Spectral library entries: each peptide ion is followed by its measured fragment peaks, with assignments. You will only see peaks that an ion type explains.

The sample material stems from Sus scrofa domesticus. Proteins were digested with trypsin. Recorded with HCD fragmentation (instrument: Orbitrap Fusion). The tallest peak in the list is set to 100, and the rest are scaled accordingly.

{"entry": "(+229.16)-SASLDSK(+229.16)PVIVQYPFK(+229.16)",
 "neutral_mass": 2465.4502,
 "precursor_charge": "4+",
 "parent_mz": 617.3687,
 "peakList": {"101.071": [5, "imm Q"],"120.081": [14, "imm F"],"136.076": [49, "imm Y"],"169.133": [14, "internal PV-CO"],"197.128": [13, "internal PV"],"228.134": [6, "internal VQ"],"230.170": [67, "whole tag"],"310.213": [6, "internal PVI"],"310.702": [27, "y3++"],"317.202": [9, "b1"],"376.276": [76, "y1"],"388.240": [5, "b2"],"445.298": [5, "internal SK(+229.16)"],"475.271": [11, "b3"],"523.344": [48, "y2"],"565.334": [12, "b7-H2O++"],"574.340": [94, "b7++"],"588.354": [8, "b4"],"620.397": [100, "y3"],"622.867": [9, "b8++"],"641.418": [9, "internal SK(+229.16)PV"],"672.400": [81, "b9++"],"703.382": [25, "b5"],"728.942": [57, "b10++"],"778.476": [25, "b11++"],"783.460": [17, "y4"],"842.506": [18, "b12++"]}}
Confidence: 99%

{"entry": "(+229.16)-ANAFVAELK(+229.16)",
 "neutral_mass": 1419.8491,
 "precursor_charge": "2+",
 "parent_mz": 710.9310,
 "peakList": {"120.081": [3, "imm F"],"186.087": [4, "internal NA"],"230.170": [100, "whole tag"],"273.212": [22, "a1"],"301.207": [32, "b1"],"333.157": [7, "internal NAF"],"376.275": [43, "y1"],"387.255": [11, "a2"],"415.250": [44, "b2"],"458.292": [25, "a3"],"486.287": [41, "b3"],"489.359": [32, "y2"],"605.360": [16, "a4"],"618.401": [16, "y3"],"633.355": [71, "b4"],"689.438": [40, "y4"],"701.922": [3, "p-H2O++"],"702.418": [15, "p-NH3++"],"704.426": [9, "a5"],"732.423": [46, "b5"],"788.506": [25, "y5"],"803.458": [30, "b6"],"904.512": [7, "a7"],"932.499": [41, "b7"],"935.575": [21, "y6"],"1006.608": [10, "y7"],"1045.586": [12, "b8"],"1120.648": [10, "y8"]}}
Confidence: 99%

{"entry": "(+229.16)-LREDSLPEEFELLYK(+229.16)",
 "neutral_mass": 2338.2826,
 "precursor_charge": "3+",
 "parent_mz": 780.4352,
 "peakList": {"120.081": [74, "imm F"],"136.076": [31, "imm Y"],"227.102": [16, "internal PE"],"230.170": [100, "whole tag"],"356.145": [14, "internal PEE"],"372.216": [32, "b4++"],"376.275": [92, "y1"],"472.274": [9, "b6++"],"520.801": [13, "b7++"],"539.338": [94, "y2"],"585.322": [28, "b8++"],"649.842": [62, "b9++"],"652.422": [54, "y3"],"723.375": [20, "b10++"],"743.425": [12, "b4"],"765.506": [30, "y4"],"787.897": [43, "b11++"],"788.399": [52, "b11++ 13C"],"830.451": [15, "b5"],"894.547": [12, "y5"],"915.543": [18, "a6"],"943.537": [21, "b6"],"1299.700": [11, "y8"]}}
Confidence: 99%

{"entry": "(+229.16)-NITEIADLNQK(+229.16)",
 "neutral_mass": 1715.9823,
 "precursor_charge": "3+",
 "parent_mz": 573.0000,
 "peakList": {"102.055": [4, "imm E"],"230.170": [75, "whole tag"],"344.213": [20, "b1"],"376.275": [79, "y1"],"429.302": [9, "a2"],"457.297": [21, "b2"],"486.322": [4, "y2-H2O"],"487.308": [12, "y2-NH3"],"504.334": [23, "y2"],"540.333": [9, "b3-H2O"],"558.344": [17, "b3"],"601.350": [14, "y3-NH3"],"618.377": [43, "y3"],"659.392": [14, "a4"],"669.375": [8, "b4-H2O"],"687.386": [100, "b4"],"731.459": [5, "y4"],"772.470": [4, "a5"],"800.470": [26, "b5"],"829.462": [5, "y5-NH3"],"846.486": [9, "y5"],"871.506": [12, "b6"],"917.522": [4, "y6"],"986.532": [18, "b7"]}}
Confidence: 99%

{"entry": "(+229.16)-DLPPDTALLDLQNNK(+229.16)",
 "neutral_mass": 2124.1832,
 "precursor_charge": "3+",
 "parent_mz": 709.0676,
 "peakList": {"201.123": [15, "internal LD-CO"],"229.118": [13, "internal LD"],"230.170": [74, "whole tag"],"342.202": [13, "internal LLD"],"345.197": [28, "b1"],"376.275": [83, "y1"],"430.286": [11, "a2"],"458.281": [100, "b2"],"490.318": [42, "y2"],"555.333": [35, "b3"],"587.334": [16, "y3-NH3"],"604.361": [77, "y3"],"715.393": [30, "y4-NH3"],"732.419": [46, "y4"],"767.413": [60, "b5"],"845.502": [19, "y5"],"850.449": [34, "b6-H2O"],"868.459": [29, "b6"],"911.502": [9, "a7"],"921.486": [10, "b7-H2O"],"939.496": [81, "b7"],"943.506": [12, "y6-NH3"],"960.529": [31, "y6"],"1052.579": [23, "b8"],"1073.612": [9, "y7"]}}
Confidence: 99%